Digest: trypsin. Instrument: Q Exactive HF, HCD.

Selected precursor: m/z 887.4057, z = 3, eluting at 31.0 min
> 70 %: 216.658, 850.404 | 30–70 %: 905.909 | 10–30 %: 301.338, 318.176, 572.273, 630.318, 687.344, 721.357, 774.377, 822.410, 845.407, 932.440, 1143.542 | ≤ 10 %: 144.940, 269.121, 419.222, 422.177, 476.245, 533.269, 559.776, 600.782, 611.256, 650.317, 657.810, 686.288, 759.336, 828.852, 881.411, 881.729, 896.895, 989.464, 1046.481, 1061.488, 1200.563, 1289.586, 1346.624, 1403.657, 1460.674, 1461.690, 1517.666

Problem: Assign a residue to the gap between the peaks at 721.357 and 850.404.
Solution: The observed gap, 129.047, agrees with the residue mass of glutamate (E), 129.043.

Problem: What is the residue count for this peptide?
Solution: 34 residues long.

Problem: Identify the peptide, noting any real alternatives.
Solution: ARTSSFAEPGGGGGGGGGGPGGSASGPGGTGGGK - 99%

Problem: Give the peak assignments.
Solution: 318.176 (y(4)); 419.222 (y(5)); 476.245 (y(6)); 533.269 (y(7)); 630.318 (y(8)); 687.344 (y(9)); 774.377 (y(10)); 845.407 (y(11)); 932.440 (y(12)); 989.464 (y(13)); 1046.481 (y(14)); 1143.542 (y(15)); 572.273 (y(15)(2+)); 1200.563 (y(16)); 600.782 (y(16)(2+)); 657.810 (y(18)(2+)); 905.909 (y(26)(2+)); 650.317 (b(6)); 721.357 (b(7)); 850.404 (b(8)); 1061.488 (b(11)); 559.776 (b(12)(2+)); 1289.586 (b(15)); 1346.624 (b(16)); 1403.657 (b(17)); 1460.674 (b(18)); 1517.666 (b(19)); 759.336 (b(19)(2+)); 896.895 (y(26)-H2O(2+)); 822.410 (a(8)); 881.411 (precursor-H2O(3+)); 881.729 (precursor-NH3(3+)); 1461.690 (b(18) 13C)

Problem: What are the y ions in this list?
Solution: y4, y5, y6, y7, y8, y9, y10, y11, y12, y13, y14, y15, y16, y18 and y26.

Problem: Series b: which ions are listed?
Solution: b6, b7, b8, b11, b12, b15, b16, b17, b18 and b19.

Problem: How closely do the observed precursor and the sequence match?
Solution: Computed m/z 887.4063, giving -0.7 ppm error.

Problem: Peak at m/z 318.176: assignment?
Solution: The ion observed at m/z 318.176 is y(4). It represents the last 4 residues (GGGK), charge 1+.